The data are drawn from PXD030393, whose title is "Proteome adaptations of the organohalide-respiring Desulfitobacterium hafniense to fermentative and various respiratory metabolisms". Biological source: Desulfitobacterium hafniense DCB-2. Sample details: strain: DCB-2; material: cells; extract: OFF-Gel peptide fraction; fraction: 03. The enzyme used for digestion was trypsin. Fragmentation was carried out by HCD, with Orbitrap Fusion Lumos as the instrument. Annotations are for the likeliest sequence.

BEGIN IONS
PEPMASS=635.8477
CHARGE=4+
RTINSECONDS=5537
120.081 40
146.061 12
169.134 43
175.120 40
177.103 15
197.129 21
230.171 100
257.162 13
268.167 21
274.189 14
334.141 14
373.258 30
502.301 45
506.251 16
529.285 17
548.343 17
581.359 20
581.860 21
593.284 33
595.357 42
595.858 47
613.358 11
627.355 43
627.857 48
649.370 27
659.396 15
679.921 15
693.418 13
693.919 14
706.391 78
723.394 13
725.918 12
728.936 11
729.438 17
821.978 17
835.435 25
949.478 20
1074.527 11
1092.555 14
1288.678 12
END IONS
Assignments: 175.120 is y1 | 274.189 is y2 | 373.258 is y3 | 502.301 is y4 | 649.370 is y5 | 706.391 is y6 | 835.435 is y7 | 949.478 is y8 | 506.251 is b2 | 593.284 is b3 | 627.355 is b6(2+) | 257.162 is y2-NH3 | 1074.527 is y10-NH3 | 529.285 is b3-CH4SO | 169.134 is int PV-CO | 197.129 is int PV | 268.167 is int PVA | 334.141 is int EGF | 548.343 is int W[Trp->Kynurenin]K[TMT6plex] | 120.081 is imm(F) | 230.171 is whole tag | 627.857 is b6(2+) 13C
First choice: [TMT6plex]-M[Oxidation]ESIW[Trp->Kynurenin]K[TMT6plex]PVAANEGFEVVR
Certainty: 90%
Not ruled out: none found
Chemical formula: C108[13C]8H184N26[15N]2O33S | Calculated mass: 2539.3510 Da | Precursor mass error: +4.2 ppm | Share of listed intensity explained: 69% | Bonds covered: 11 of 17 | Taxon: Desulfitobacterium hafniense | Neutral mass: 2539.362 Da | Stretches of unproven order: M1-E2, I4-K6, P7-A10